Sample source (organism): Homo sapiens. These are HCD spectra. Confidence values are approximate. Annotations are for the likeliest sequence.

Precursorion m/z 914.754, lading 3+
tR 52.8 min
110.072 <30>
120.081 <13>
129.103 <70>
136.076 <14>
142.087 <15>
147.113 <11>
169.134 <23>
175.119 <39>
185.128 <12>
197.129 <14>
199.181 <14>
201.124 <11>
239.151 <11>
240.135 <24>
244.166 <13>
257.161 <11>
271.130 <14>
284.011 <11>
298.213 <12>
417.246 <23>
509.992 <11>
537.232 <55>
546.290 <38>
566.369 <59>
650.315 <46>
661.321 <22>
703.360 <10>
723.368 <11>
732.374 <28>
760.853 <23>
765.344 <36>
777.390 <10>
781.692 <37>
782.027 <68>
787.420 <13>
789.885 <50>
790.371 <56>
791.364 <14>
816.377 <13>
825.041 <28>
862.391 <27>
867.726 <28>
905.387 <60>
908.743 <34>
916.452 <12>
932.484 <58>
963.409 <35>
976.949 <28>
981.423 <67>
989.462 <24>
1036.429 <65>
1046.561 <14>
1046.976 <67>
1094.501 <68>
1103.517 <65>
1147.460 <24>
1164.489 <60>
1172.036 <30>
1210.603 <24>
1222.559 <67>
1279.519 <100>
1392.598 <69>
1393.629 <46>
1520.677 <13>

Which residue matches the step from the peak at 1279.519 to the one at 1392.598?
Gap of 113.079 observed, consistent with residue mass 113.084 for leucine or isoleucine (L/I).

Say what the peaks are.
1279.519 is y10; 1392.598 is y11; 1094.501 is b9; 1046.976 is y17^2; 1222.559 is b10; 981.423 is b8; 1036.429 is y8; 1103.517 is y18^2; 1164.489 is y9; 905.387 is y7; 537.232 is b4; 789.885 is b13^2; 650.315 is b5; 175.119 is y1; 546.290 is y4; 765.344 is b6; 963.409 is b8-H2O; 908.743 is parent-H2O^3; 1172.036 is y19^2; 110.072 is immonium H; 867.726 is y21^3; 732.374 is b12^2; 976.949 is b16^2; 989.462 is y16^2; 1147.460 is y9-NH3; 417.246 is y3; 760.853 is y12^2; 661.321 is y5; 142.087 is b1; 271.130 is b2; 816.377 is y13-NH3^2; 1520.677 is y12; 257.161 is QK internal; 723.368 is b12-H2O^2

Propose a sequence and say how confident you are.
[+42.0106]-VEEHLDSEIQKLDQMDEDELER
Chance of being right: 99%